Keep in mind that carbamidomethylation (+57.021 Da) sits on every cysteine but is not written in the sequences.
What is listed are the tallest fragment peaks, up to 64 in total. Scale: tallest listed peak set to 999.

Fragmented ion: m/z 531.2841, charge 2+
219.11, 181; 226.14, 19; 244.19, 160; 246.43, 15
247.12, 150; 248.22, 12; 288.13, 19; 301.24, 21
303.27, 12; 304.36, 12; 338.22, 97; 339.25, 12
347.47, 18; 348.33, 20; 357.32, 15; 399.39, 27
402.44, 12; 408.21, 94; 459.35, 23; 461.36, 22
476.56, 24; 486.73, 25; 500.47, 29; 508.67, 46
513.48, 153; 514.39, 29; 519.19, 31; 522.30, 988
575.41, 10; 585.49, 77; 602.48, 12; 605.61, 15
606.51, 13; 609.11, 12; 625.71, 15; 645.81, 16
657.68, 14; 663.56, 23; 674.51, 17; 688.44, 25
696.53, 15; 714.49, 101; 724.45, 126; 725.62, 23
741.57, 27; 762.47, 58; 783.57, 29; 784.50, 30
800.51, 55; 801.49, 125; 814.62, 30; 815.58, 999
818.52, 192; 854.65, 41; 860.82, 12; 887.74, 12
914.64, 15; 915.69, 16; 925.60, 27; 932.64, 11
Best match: FVTENNIPK (99%)
Elemental formula: C48H76N12O15; Intensity explained: 72%; Bond coverage: 4 of 8; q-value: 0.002; Source protein: Uncharacterized protein (NWMN_0369, A0A0H3K690); Residues: 125-133; Species: Staphylococcus aureus; Precursor neutral mass: 1060.554 Da
Ion assignments:
219.11, 181 "a2"; 226.14, 19 "unassigned"; 244.19, 160 "y2"; 246.43, 15 "unassigned"
247.12, 150 "b2"; 248.22, 12 "unassigned"; 288.13, 19 "unassigned"; 301.24, 21 "unassigned"
303.27, 12 "unassigned"; 304.36, 12 "unassigned"; 338.22, 97 "unassigned"; 339.25, 12 "unassigned"
347.47, 18 "unassigned"; 348.33, 20 "b3"; 357.32, 15 "unassigned"; 399.39, 27 "unassigned"
402.44, 12 "unassigned"; 408.21, 94 "y7^2"; 459.35, 23 "b4-H2O"; 461.36, 22 "unassigned"
476.56, 24 "unassigned"; 486.73, 25 "unassigned"; 500.47, 29 "unassigned"; 508.67, 46 "unassigned"
513.48, 153 "unassigned"; 514.39, 29 "unassigned"; 519.19, 31 "unassigned"; 522.30, 988 "prec-H2O^2"
575.41, 10 "unassigned"; 585.49, 77 "y5"; 602.48, 12 "unassigned"; 605.61, 15 "unassigned"
606.51, 13 "unassigned"; 609.11, 12 "unassigned"; 625.71, 15 "unassigned"; 645.81, 16 "unassigned"
657.68, 14 "unassigned"; 663.56, 23 "unassigned"; 674.51, 17 "unassigned"; 688.44, 25 "b6-NH3"
696.53, 15 "unassigned"; 714.49, 101 "y6"; 724.45, 126 "unassigned"; 725.62, 23 "unassigned"
741.57, 27 "unassigned"; 762.47, 58 "unassigned"; 783.57, 29 "unassigned"; 784.50, 30 "unassigned"
800.51, 55 "b7-H2O"; 801.49, 125 "b7-NH3"; 814.62, 30 "unassigned"; 815.58, 999 "y7"
818.52, 192 "b7"; 854.65, 41 "unassigned"; 860.82, 12 "unassigned"; 887.74, 12 "unassigned"
914.64, 15 "unassigned"; 915.69, 16 "unassigned"; 925.60, 27 "unassigned"; 932.64, 11 "unassigned"

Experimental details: In terms of species, the sample is from Staphylococcus aureus subsp. aureus str. Newman. Recorded for this sample: strain: Newman; material: cells; medium: chemically defined medium without methionine; treatment: methionine addition after methionine deprivation; dose: 10 mM methionine. Proteins were subjected to digestion with trypsin. MS2 resolution: low (0.5 m/z tolerance).